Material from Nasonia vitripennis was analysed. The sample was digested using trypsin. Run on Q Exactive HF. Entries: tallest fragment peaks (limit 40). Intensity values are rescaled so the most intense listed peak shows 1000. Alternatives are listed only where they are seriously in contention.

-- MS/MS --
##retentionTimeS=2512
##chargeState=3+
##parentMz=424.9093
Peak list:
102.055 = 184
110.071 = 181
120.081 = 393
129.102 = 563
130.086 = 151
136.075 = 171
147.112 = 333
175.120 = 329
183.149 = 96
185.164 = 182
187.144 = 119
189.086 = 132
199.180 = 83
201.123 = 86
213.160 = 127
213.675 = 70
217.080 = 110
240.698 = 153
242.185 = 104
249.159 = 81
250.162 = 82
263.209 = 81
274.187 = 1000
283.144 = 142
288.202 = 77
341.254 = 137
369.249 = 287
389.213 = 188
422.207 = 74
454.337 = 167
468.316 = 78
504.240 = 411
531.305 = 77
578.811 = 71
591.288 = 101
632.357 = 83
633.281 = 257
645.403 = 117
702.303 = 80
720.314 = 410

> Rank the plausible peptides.
  IKLVVSEDDVR	very high, 98%

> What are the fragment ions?
102.055 → Imm-E
175.120 → y1
242.185 → b2
274.187 → y2
341.254 → internal KLV
389.213 → y3
454.337 → b4
504.240 → y4
633.281 → y5
702.303 → y6-18
720.314 → y6

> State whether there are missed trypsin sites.
1 (after K2).

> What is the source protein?
Selenide, water dikinase (A0A7M7TD90), residues 255 to 265.

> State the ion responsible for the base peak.
The signal at m/z 274.187 is annotated y2: the last 2 residues (VR), charge 1+.